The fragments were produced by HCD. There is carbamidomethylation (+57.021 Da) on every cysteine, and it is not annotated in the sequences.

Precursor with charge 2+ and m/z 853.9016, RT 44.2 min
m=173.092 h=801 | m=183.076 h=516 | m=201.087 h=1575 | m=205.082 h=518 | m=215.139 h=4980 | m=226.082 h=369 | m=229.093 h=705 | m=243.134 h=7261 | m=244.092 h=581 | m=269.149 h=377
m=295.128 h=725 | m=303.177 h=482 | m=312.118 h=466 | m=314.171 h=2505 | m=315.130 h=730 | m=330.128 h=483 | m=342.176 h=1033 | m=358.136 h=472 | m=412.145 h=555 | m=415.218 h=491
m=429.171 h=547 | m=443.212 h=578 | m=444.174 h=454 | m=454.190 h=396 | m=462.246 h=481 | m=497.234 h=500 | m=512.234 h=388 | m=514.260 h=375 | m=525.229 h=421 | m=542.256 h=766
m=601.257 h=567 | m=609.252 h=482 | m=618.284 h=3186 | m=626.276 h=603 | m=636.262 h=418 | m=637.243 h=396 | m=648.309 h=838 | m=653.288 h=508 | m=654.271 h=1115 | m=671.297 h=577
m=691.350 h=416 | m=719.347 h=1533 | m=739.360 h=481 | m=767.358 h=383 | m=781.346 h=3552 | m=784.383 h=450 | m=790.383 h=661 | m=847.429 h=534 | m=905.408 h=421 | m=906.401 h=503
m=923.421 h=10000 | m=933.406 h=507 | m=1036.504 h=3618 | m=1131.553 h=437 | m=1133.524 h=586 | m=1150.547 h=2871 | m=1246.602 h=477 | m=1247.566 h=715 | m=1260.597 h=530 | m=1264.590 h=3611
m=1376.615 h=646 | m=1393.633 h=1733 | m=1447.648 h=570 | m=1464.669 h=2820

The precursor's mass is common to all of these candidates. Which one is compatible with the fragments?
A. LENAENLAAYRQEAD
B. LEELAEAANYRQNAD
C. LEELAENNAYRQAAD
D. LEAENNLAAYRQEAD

Candidate D: LEAENNLAAYRQEAD.

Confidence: near certain, 99%
Marked peaks: 173.092 internal EA-CO | 183.076 internal EA-H2O | 201.087 internal EA | 205.082 y2+ | 215.139 a2+ | 226.082 internal EN-H2O | 229.093 internal NN | 243.134 b2+ | 244.092 internal EN | 312.118 internal EAE-H2O | 314.171 b3+ | 315.130 internal AEN | 330.128 internal EAE | 342.176 internal NNL | 358.136 internal ENN | 415.218 a4+ | 429.171 internal AENN | 443.212 b4+ | 444.174 y4-H2O+ | 462.246 internal AAYR | 601.257 y5-NH3+ | 618.284 y5+ | 653.288 b6-H2O+ | 654.271 b6-NH3+ | 671.297 b6+ | 767.358 b7-NH3+ | 781.346 y6+ | 784.383 b7+ | 905.408 y8-H2O+ | 906.401 y8-NH3+ | 923.421 y8+ | 1036.504 y9+ | 1133.524 y10-NH3+ | 1150.547 y10+ | 1247.566 y11-NH3+ | 1264.590 y11+ | 1376.615 y12-NH3+ | 1393.633 y12+ | 1447.648 y13-NH3+ | 1464.669 y13+